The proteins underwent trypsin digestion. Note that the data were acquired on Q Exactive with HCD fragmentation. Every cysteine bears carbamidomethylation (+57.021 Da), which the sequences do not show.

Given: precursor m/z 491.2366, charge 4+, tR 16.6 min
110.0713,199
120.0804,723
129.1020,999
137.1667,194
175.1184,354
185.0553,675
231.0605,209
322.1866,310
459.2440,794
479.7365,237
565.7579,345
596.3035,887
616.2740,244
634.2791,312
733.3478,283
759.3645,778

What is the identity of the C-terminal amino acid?
R, that is, arginine.

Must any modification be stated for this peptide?
Nope.

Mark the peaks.
175.1184 y1 +R; 322.1866 y2 +F; 459.2440 y3 +H; 596.3035 y4 +H; 759.3645 y5 +Y; 479.7365 y7++ +AQ; 565.7579 y9++ +GD; 231.0605 b2 +DD; 634.2791 b6; 733.3478 b7 +V; 616.2740 b6-H2O; 110.0713 Imm-H; 120.0804 Imm-F

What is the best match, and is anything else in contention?
1) DDGFKAVVGDAQYHHFR, firm